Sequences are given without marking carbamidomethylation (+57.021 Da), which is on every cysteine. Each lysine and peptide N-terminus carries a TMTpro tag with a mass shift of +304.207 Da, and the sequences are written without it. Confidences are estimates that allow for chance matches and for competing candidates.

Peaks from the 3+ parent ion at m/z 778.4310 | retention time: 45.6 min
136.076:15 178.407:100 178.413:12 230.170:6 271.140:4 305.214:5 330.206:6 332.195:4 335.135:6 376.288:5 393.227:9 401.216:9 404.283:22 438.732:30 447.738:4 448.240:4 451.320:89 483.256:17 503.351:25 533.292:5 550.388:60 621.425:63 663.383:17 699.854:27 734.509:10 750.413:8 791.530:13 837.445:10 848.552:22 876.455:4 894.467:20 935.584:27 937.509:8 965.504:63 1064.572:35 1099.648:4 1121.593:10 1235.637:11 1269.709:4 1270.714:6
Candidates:
  VVCSSGAVGNYSGGLAVK, 99%
Error: +0.2 ppm
Share of listed intensity explained: 70%
Bonds covered: 17 of 17
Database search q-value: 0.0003
Measured neutral mass: 2332.271 Da
Fragment assignments: 136.08 imm(Y), 271.14 VGN internal, 305.21 cleaved tag, 335.14 GNY internal, 376.29 a1, 404.28 b1, 451.32 y1, 503.35 b2, 550.39 y2, 621.43 y3, 663.38 b3, 734.51 y4, 750.41 b4, 791.53 y5, 837.45 b5, 848.55 y6, 876.46 b6-H2O, 894.47 b6, 935.58 y7, 937.51 a7, 965.50 b7, 1064.57 b8, 1121.59 b9, 1235.64 b10, 1269.71 y10, 1270.71 y10 13C

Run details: The sample is from Homo sapiens. Proteins were digested with trypsin. Spectra from Orbitrap Fusion Lumos, fragmentation method HCD.